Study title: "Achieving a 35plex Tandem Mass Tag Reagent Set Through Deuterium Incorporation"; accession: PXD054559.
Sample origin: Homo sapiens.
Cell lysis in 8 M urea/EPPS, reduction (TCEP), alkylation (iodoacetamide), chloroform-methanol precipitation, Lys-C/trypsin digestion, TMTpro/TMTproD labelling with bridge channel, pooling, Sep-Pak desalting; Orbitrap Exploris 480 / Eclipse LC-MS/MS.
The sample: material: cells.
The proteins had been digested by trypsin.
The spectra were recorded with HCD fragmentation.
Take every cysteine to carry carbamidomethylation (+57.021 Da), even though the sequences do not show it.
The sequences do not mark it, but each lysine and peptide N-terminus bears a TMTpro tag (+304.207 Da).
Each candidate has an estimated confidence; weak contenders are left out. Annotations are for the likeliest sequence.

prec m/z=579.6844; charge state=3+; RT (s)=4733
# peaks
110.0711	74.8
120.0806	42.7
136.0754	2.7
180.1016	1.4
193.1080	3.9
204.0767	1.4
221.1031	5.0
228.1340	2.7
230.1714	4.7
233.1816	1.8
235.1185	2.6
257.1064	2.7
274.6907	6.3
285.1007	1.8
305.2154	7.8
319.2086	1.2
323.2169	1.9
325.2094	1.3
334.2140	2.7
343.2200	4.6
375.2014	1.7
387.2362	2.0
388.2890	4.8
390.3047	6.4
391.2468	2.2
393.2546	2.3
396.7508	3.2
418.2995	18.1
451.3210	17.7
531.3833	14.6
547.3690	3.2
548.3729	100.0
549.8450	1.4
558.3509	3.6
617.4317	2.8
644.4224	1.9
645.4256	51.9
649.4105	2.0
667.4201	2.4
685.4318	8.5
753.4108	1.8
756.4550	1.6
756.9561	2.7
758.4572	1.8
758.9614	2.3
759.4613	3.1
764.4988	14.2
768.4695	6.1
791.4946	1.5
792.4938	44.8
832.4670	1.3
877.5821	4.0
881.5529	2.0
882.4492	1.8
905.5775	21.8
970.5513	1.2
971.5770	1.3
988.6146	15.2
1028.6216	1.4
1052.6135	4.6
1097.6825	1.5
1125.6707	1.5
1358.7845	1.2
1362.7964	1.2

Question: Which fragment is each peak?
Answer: [(110.0711, "immonium H"), (120.0806, "immonium F"), (228.1340, "int. LN"), (235.1185, "int. HP"), (257.1064, "int. M(ox)H-28"), (274.6907, "y2^2"), (285.1007, "int. M(ox)H"), (305.2154, "whole tag"), (343.2200, "y3^2"), (375.2014, "int. LNF"), (390.3047, "a1"), (418.2995, "b1"), (451.3210, "y1"), (531.3833, "b2"), (548.3729, "y2"), (558.3509, "p-64^3"), (617.4317, "a3"), (645.4256, "b3"), (667.4201, "y3-18"), (685.4318, "y3"), (764.4988, "a4"), (768.4695, "y4-64"), (792.4938, "b4"), (832.4670, "y4"), (877.5821, "a5"), (881.5529, "y5-64"), (905.5775, "b5"), (988.6146, "b6-64"), (1028.6216, "y6-64"), (1052.6135, "b6"), (1125.6707, "b7-64")]

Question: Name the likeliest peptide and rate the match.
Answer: ILNFLM(ox)HPK, very strong

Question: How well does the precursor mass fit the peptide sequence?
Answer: Error in ppm: +0.5 (calculated m/z 579.6841).

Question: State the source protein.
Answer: Protein DEK (DEK, P35659), residues 179 to 187.

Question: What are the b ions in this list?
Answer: b1, b2, b3, b4, b5 and b6.